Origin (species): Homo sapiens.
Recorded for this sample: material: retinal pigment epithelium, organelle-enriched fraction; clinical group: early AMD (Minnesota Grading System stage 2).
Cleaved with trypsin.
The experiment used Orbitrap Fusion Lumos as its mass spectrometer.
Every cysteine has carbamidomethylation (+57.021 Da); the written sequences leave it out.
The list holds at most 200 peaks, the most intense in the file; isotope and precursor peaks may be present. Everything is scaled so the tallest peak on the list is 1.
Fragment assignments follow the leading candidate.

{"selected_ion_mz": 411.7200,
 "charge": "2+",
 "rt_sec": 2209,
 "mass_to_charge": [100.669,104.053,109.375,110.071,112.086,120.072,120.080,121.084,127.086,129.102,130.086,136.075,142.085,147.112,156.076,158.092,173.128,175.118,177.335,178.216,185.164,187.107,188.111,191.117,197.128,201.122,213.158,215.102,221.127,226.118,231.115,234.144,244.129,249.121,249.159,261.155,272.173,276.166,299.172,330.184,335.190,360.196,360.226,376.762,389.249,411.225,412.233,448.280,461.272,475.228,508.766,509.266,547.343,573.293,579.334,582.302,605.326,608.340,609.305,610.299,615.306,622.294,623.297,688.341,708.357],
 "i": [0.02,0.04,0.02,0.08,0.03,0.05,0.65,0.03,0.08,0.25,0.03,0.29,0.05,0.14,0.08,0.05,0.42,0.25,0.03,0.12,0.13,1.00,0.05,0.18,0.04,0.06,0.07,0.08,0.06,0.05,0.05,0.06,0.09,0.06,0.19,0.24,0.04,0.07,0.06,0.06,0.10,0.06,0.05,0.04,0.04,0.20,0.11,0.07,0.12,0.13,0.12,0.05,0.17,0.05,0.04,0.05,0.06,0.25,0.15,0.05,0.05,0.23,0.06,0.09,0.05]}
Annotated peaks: 147.112 = y1 +K, 261.155 = y2 +N, 360.226 = y3 +V, 461.272 = y4 +T, 608.340 = y5 +F, 215.102 = b2 +DV, 129.102 = y1-H2O, 130.086 = y1-NH3, 244.129 = y2-NH3, 187.107 = a2, 120.080 = immonium F, 121.084 = immonium F iso1, 188.111 = a2 iso1
Peptide matches:
- DVFTVNK: 98%
Modifications: none | Theoretical neutral mass: 821.4283 Da | Mass error: -3.5 ppm | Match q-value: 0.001 | Protein match: Protein unc-13 homolog B (UNC13B, O14795) | Measured neutral mass: 821.425 Da